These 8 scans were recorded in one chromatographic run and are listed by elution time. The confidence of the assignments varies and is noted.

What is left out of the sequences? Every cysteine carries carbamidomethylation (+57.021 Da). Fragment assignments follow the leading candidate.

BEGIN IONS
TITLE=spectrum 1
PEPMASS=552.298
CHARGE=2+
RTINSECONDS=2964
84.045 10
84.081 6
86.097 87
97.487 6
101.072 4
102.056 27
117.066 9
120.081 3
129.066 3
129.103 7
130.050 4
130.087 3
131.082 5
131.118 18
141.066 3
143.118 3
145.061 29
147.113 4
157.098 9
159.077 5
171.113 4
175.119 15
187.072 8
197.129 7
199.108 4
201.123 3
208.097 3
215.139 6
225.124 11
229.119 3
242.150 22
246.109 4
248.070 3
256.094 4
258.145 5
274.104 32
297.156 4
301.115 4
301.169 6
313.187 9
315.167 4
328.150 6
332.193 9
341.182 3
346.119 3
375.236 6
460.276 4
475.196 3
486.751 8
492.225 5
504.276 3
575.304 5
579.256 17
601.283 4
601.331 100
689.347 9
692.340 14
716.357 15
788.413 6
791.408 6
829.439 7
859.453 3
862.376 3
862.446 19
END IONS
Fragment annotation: y1 at 147.113; y4 at 460.276; y5 at 575.304; y6 at 689.347; y7 at 788.413; y8 at 859.453; b2 at 157.098; b4 at 315.167; y1-NH3 at 130.087; y2-H2O at 258.145; b4-H2O at 297.156; a2 at 129.103; int. NDA at 301.115; Imm-E-H2O at 84.045; Imm-K-NH3 at 84.081; Imm-L/I at 86.097; Imm-E at 102.056
Best hit: VGSAVNDALEK as its M+1 isotope
Confidence: highly likely, 90%
Bond coverage: 7 of 10
Measured neutral mass: 1102.581 Da (M+1 peak)
Order not fixed by the main ion series: V1-G2, A8-E10

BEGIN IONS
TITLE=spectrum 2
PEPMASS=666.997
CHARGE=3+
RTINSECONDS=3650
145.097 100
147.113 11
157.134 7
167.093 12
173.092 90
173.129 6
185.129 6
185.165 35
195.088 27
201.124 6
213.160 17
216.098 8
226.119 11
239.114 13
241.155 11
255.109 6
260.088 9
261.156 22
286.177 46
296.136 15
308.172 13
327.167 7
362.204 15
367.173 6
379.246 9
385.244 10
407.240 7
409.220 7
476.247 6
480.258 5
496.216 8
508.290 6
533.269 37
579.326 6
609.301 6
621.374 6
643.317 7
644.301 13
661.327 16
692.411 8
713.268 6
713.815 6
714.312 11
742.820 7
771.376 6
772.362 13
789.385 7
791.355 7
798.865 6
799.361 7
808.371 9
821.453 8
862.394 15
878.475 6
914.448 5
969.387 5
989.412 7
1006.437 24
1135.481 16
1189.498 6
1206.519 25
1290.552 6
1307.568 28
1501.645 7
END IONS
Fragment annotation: y1 at 147.113; y2 at 261.156; y14 at 1501.645; b2 at 173.092; b3 at 286.177; b4 at 385.244; y14-NH3^2+ at 742.820; y15-H2O^2+ at 798.865; y15-NH3^2+ at 799.361; a2 at 145.097
Best hit: TAIVIAHTAEGCQQGNSNK
Confidence: about even, 55%
Close rivals: another sequence or form, about even, 45%
Measured neutral mass: 1997.969 Da

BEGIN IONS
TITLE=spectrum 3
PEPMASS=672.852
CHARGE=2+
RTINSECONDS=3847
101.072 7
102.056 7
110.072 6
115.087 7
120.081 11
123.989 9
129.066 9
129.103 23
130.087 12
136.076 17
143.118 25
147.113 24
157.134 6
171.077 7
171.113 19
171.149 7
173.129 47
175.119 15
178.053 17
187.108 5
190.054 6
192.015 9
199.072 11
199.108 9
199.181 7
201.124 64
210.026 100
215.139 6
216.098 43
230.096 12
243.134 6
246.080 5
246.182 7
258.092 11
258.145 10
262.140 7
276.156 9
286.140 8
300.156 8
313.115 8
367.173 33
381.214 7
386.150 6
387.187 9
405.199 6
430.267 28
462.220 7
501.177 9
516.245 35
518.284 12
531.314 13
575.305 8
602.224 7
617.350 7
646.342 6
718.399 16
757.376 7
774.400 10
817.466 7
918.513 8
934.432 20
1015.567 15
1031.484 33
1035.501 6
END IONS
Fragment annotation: y1 at 147.113; y2 at 276.156; y3 at 405.199; y4 at 518.284; y5 at 617.350; y6 at 718.399; y7 at 817.466; y8 at 918.513; y9 at 1015.567; b2 at 216.098; y1-H2O at 129.103; y1-NH3 at 130.087; y2-H2O at 258.145; y3-H2O at 387.187; b2-NH3 at 199.072; b3-NH3 at 313.115; Imm-E at 102.056
Best hit: TNNPTVTVLEEK
Confidence: highly likely, 90%
Bond coverage: 10 of 11
Measured neutral mass: 1343.689 Da
Order not fixed by the main ion series: T1-N2

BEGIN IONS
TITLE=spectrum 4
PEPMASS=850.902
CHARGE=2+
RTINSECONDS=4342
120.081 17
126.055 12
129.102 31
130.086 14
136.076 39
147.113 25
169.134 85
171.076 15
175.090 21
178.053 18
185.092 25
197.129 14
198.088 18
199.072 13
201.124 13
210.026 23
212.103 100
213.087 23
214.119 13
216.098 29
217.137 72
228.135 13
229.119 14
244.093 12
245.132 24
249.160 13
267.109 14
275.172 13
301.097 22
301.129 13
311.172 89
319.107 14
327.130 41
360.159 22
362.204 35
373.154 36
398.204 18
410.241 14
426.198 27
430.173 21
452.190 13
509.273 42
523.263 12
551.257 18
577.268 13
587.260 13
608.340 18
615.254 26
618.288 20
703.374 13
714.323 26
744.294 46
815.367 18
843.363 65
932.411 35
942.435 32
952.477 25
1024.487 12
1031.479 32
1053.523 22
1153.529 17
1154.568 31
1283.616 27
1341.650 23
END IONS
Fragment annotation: y5 at 618.288; y8 at 932.411; y9 at 1031.479; y12 at 1341.650; b2 at 245.132; b3 at 360.159; a2 at 217.137; Imm-Y at 136.076
Best hit: IMDPNVVGQEHYEVA
Confidence: more likely than not, 75%
Close rivals: another sequence or form, less likely, 25%
Measured neutral mass: 1699.789 Da

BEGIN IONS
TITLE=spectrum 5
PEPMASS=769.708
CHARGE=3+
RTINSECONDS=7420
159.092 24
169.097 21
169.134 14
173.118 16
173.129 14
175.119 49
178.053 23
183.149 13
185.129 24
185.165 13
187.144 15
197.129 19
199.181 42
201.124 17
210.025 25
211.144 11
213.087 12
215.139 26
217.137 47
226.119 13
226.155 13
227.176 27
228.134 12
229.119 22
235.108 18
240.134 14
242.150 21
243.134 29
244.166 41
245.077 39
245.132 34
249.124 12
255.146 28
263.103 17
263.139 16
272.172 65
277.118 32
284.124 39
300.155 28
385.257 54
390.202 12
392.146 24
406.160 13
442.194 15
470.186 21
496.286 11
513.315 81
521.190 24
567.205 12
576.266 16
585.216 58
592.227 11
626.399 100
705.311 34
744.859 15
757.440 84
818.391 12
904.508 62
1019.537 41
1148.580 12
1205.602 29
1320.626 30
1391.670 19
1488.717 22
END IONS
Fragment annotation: y1 at 175.119; y2 at 272.172; y3 at 385.257; y4 at 513.315; y5 at 626.399; y6 at 757.440; y7 at 904.508; y8 at 1019.537; y9 at 1148.580; y10 at 1205.602; y11 at 1320.626; y12 at 1391.670; y13 at 1488.717; y13^2+ at 744.859; b2 at 185.129; b3 at 300.155; b5 at 576.266; b6 at 705.311; b7 at 818.391; y2-NH3 at 255.146; y4-NH3 at 496.286; int. PA at 169.097; int. IP-CO at 183.149; int. LD-CO at 201.124; int. IP at 211.144; int. EI-CO at 215.139; int. MI-CO at 217.137; int. LD at 229.119; int. DF-CO at 235.108; int. IQ at 242.150; int. EI at 243.134; int. DE at 245.077; int. MI at 245.132; int. EF-CO at 249.124; int. DF at 263.103; int. EF at 277.118; int. PAD at 284.124; int. FEI at 390.202; int. DEF at 392.146; int. EFE at 406.160; int. PADGE at 470.186; int. DEFE at 521.190; int. PADGED at 585.216
Best hit: ALDEFEIPADGEDFMIQLPR as its M+1 isotope
Confidence: almost certain, 99%
Bond coverage: 17 of 19
Measured neutral mass: 2306.102 Da (M+1 peak)
Order not fixed by the main ion series: A1-L2, E4-F5

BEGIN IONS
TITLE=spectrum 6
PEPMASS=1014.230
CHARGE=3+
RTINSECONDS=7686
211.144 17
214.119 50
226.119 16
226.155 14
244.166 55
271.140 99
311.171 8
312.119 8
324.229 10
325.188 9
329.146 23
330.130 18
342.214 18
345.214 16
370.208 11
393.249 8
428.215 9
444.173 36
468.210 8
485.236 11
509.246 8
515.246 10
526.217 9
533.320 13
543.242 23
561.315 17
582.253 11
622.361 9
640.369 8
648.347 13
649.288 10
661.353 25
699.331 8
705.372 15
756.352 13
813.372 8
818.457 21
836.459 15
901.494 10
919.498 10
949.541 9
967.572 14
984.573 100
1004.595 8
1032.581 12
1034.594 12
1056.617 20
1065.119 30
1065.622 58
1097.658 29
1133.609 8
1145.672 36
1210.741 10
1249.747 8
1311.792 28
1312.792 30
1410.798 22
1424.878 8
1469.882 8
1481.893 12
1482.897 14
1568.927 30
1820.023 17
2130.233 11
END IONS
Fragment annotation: y2 at 244.166; y2-H2O at 226.155
Best hit: VSLVLNDKVLRDELEGLVQNYVQNGPK as its M+1 isotope
Confidence: about even, 45%
Close rivals: another sequence or form, about even, 55%
Measured neutral mass: 3039.668 Da (M+1 peak)

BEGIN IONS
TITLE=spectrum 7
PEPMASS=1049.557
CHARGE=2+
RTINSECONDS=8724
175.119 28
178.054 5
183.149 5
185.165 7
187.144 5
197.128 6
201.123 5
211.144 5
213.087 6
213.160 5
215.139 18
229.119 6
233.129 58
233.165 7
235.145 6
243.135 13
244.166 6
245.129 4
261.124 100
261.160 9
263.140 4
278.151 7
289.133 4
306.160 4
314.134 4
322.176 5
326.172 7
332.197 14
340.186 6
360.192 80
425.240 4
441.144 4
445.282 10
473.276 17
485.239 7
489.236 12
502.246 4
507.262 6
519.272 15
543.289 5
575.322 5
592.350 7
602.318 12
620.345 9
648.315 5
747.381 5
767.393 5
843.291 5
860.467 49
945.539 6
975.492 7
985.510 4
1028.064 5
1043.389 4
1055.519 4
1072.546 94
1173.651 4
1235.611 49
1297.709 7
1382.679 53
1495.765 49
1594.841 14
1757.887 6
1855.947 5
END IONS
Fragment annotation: y1 at 175.119; y2 at 306.160; y4 at 519.272; y5 at 648.315; y6 at 747.381; y7 at 860.467; y8 at 975.492; y9 at 1072.546; y10 at 1235.611; y11 at 1382.679; y12 at 1495.765; y13 at 1594.841; y14 at 1757.887; b2 at 243.135; b3 at 340.186; b5 at 602.318; y2-NH3 at 289.133; y4-NH3 at 502.246; y9-NH3 at 1055.519; b3-H2O at 322.176; b4-H2O at 485.239; a2 at 215.139; int. IP-CO at 183.149; int. VL-CO at 185.165; int. DL-CO at 201.123; int. IP at 211.144; int. PD at 213.087; int. VL at 213.160; int. DL at 229.119; int. PY-CO at 233.129; int. LF-CO at 233.165; int. YV-CO at 235.145; int. PY at 261.124; int. LF at 261.160; int. YV at 263.140; int. PDL at 326.172; int. PYV at 360.192; int. PDLV at 425.240; int. IPYV at 473.276; int. YPDL at 489.236; int. PYVLF at 620.345
Best hit: EIPYVLFYPDLVENVMR as its M+1 isotope
Confidence: highly likely, 90%
Bond coverage: 14 of 16
Measured neutral mass: 2097.099 Da (M+1 peak)
Order not fixed by the main ion series: E1-I2, N14-V15

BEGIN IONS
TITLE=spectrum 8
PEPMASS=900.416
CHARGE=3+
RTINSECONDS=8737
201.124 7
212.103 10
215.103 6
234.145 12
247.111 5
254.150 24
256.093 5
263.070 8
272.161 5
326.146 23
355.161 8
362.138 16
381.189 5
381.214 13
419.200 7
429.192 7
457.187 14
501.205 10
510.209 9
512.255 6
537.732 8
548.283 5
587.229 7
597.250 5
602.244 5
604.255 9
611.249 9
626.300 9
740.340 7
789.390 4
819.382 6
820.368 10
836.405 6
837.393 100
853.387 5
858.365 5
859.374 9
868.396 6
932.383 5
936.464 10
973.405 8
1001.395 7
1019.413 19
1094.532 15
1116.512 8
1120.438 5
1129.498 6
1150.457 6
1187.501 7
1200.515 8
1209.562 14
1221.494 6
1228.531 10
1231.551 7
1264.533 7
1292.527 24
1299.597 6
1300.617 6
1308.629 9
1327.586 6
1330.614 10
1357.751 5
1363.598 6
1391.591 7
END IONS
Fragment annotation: y2 at 234.145; y3 at 381.214; y4 at 512.255; y5 at 626.300; y6 at 740.340; y7 at 837.393; y8 at 936.464; y10 at 1094.532; y11 at 1209.562; y12 at 1308.629; b3 at 272.161; b4 at 419.200; b8 at 932.383; b9 at 1019.413; b10 at 1150.457; b11 at 1221.494; b12 at 1292.527; b13 at 1391.591; y7-H2O at 819.382; y7-NH3 at 820.368; b3-H2O at 254.150; b9-H2O at 1001.395; b12-CH4SO at 1228.531; a12 at 1264.533; a13 at 1363.598; int. TV at 201.124; int. PN at 212.103; int. VD at 215.103; int. VM[Oxidation] at 247.111; int. PNN at 326.146; int. PNNM at 457.187; int. PNNMF at 604.255
Best hit: ATVM[Oxidation]DVYNSMAAVVDGTVPNNMFSK plus a sodium ion in place of a proton (+21.982 Da), site not determined
Confidence: highly likely, 90%
Measured neutral mass: 2698.226 Da

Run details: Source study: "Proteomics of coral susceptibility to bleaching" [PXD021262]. Digestion was done with trypsin. Instrument: Q Exactive; fragmentation: HCD.